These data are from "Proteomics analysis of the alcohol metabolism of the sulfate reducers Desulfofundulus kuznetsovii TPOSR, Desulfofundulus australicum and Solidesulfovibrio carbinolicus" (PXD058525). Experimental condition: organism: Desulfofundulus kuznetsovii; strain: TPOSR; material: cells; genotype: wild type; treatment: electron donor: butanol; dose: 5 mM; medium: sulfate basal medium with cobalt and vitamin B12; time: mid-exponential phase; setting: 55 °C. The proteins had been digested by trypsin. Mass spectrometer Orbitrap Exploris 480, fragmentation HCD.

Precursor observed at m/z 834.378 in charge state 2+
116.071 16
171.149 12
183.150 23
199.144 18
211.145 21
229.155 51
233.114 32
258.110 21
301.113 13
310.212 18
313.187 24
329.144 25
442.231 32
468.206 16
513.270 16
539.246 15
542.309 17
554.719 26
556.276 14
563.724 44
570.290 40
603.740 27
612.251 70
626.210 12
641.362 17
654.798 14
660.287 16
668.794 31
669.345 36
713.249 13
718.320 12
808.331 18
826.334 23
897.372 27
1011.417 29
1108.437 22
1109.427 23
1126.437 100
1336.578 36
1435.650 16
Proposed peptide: DGHSGGDSIANDPLVVD
Match probability: 0.99
Alternative assignments: n/a
Modifications: none
Molecular formula: C68H106N20O29
Calculated monoisotopic mass: 1666.7435 Da
Protein match: Rhodanese-related sulfurtransferase (SAMN02745219_00175, A0A1M6AJZ1)
Residues: 125-141
Peptide ends: one end was not made by the enzyme
Peak identities:
116.071 16 unassigned
171.149 12 int(VV-CO)
183.150 23 int(PL-CO)
199.144 18 int(VV)
211.145 21 int(PL)
229.155 51 unassigned
233.114 32 y2
258.110 21 unassigned
301.113 13 int(AND)
310.212 18 int(PLV)
313.187 24 unassigned
329.144 25 unassigned
442.231 32 unassigned
468.206 16 unassigned
513.270 16 unassigned
539.246 15 unassigned
542.309 17 unassigned
554.719 26 b12-H2O^2+
556.276 14 unassigned
563.724 44 b12^2+
570.290 40 unassigned
603.740 27 b13-NH3^2+
612.251 70 b13^2+
626.210 12 b7
641.362 17 unassigned
654.798 14 unassigned
660.287 16 unassigned
668.794 31 b14^2+
669.345 36 unassigned
713.249 13 b8
718.320 12 b15^2+
808.331 18 b9-H2O
826.334 23 b9
897.372 27 b10
1011.417 29 b11
1108.437 22 b12-H2O
1109.427 23 unassigned
1126.437 100 b12
1336.578 36 b14
1435.650 16 b15